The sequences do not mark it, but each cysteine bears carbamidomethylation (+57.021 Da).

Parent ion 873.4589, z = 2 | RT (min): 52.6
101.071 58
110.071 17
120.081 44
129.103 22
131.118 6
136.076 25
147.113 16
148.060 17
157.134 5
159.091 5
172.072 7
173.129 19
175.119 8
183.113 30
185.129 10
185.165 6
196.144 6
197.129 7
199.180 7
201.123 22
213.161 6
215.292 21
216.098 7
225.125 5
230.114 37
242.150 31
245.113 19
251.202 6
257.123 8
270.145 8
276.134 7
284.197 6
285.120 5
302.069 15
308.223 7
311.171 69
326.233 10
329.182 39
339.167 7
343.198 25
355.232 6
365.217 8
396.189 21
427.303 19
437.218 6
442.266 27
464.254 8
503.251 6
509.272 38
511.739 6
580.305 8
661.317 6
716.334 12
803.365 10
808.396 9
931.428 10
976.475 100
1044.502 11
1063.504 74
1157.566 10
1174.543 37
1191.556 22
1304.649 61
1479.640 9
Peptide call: VTQILQSPAFREDLE (confidence 0.99)
Chemical formula: C77H124N20O26; Calculated mass: 1744.8996 Da; Share of listed intensity explained: 62%; Bonds covered: 8 of 14; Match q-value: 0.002; Protein: Gamma-adducin (Add3, Q9QYB5); Residues: 58-72; Specificity: one end was not made by the enzyme; Order taken from the database: V1-T2, P8-F10, R11-L14
Interpreted peaks: {"immonium Q": 101.07, "immonium F": 120.08, "y1+": 148.06, "a2+": 173.13, "b2-H2O+": 183.11, "b2+": 201.12, "internal QS": 216.10, "internal TQ": 230.11, "internal QI": 242.15, "b3-H2O+": 311.17, "b3+": 329.18, "internal TQI": 343.20, "internal QIL": 355.23, "b4+": 442.27, "y5+": 661.32, "internal PAFRED": 716.33, "y8+": 976.48, "y9+": 1063.50, "y10-NH3+": 1174.54, "y10+": 1191.56, "y11+": 1304.65}

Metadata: The biological material was derived from Mus musculus. Digest: trypsin. Which instrument? Q Exactive HF.